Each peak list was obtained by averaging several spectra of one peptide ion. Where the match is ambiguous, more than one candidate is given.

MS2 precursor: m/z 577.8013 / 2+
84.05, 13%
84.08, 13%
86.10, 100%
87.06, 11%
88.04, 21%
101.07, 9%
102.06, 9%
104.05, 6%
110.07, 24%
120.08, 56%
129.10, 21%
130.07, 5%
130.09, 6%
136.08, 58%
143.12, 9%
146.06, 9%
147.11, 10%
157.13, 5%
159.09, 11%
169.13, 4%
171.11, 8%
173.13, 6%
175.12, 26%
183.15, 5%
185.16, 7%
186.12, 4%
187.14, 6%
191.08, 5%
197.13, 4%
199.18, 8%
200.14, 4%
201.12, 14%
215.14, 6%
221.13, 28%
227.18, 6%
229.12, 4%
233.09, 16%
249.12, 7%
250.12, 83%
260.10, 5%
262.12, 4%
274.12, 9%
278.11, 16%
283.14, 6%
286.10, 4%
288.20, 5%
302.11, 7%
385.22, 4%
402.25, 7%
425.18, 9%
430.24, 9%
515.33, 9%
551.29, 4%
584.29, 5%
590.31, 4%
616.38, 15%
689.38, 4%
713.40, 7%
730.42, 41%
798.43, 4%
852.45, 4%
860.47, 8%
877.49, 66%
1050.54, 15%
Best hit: NYFNTLNLR [high, 99%]
Intensity explained: 60% | Protein: Ketol-acid reductoisomerase (NADP(+)) (ilvC, P05793) | Protein's organism: Escherichia coli | Order taken from the database: N1-Y2
Fragment annotation: 175.12 -> y1; 288.20 -> y2; 402.25 -> y3; 515.33 -> y4; 616.38 -> y5; 730.42 -> y6; 877.49 -> y7; 278.11 -> b2; 425.18 -> b3; 385.22 -> y3-NH3; 713.40 -> y6-NH3; 860.47 -> y7-NH3; 430.24 -> y7-H2O++; 260.10 -> b2-H2O; 87.06 -> a1; 250.12 -> a2; 187.14 -> TL-CO internal; 197.13 -> TL-H2O internal; 215.14 -> TL internal; 262.12 -> FN internal; 86.10 -> imm(L/I); 120.08 -> imm(F); 136.08 -> imm(Y)

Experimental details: The biological material was derived from Escherichia coli. Acquired with HCD fragmentation.